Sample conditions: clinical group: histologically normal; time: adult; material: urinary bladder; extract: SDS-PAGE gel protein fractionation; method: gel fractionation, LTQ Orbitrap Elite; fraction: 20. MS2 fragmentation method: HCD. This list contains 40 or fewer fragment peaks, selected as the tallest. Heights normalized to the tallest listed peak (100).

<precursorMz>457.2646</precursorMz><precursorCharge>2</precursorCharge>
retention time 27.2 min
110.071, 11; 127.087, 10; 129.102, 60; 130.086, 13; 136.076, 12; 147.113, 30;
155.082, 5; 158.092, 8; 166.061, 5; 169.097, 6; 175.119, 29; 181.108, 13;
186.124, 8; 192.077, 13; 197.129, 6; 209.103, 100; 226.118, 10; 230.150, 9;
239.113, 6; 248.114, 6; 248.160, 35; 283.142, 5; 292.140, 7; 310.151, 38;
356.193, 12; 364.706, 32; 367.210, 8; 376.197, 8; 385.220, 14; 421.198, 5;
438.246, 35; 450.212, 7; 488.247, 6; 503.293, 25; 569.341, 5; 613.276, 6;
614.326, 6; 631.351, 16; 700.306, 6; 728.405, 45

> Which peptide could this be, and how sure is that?
KGPQTNLR (0.98)

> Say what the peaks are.
| m/z | ion |
|---|---|
| 175.119 | y1+ |
| 503.293 | y4+ |
| 631.351 | y5+ |
| 728.405 | y6+ |
| 364.706 | y6++ |
| 186.124 | b2+ |
| 158.092 | y1-NH3+ |
| 385.220 | y3-NH3+ |
| 614.326 | y5-NH3+ |
| 356.193 | y6-NH3++ |
| 169.097 | b2-NH3+ |
| 283.142 | int(GPQ) |

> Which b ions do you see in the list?
b2.

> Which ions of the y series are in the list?
y1, y4, y5 and y6.

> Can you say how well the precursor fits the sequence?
+0.6 ppm, based on a calculated m/z of 457.2643.